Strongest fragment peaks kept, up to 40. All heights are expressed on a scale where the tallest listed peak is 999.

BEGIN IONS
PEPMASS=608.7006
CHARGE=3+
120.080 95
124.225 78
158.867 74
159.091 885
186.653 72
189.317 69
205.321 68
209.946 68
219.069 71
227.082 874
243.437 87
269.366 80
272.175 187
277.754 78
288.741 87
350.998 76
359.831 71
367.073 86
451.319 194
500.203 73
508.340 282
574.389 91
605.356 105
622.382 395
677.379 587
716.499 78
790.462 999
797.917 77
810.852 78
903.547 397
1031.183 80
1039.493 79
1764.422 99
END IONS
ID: (tmtpro)-ATAELIWLNGK(tmtpro)
Confidence: firm, 99%
Calculated mass: 1823.0802 Da | Precursor error: -0.1 ppm | Matched intensity: 57% | Taxon: Rattus norvegicus | Order not shown by the fragments: A1-E4, W7-L8
What each peak is:
159.09 imm(W)
451.32 y1
508.34 y2
605.36 y3-NH3
622.38 y3
677.38 b4
790.46 b5
903.55 b6

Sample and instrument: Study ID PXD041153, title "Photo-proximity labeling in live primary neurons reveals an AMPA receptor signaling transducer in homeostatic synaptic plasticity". Sample origin: Rattus norvegicus. Photo-proximity labeling with antibody-conjugated flavin photocatalysts was used in live primary rat neurons to biotinylate and recover proteins near the GluA1 subunit of AMPA receptors. Enriched proteins were quantified by TMT multiplexed proteomics to find interactors, leading to a calcium sensor involved in homeostatic plasticity. Sample details: material: primary neurons. Digestion enzyme: trypsin. Instrument of acquisition: Orbitrap Exploris 480. Note that fragments of known charge are reported as if singly charged.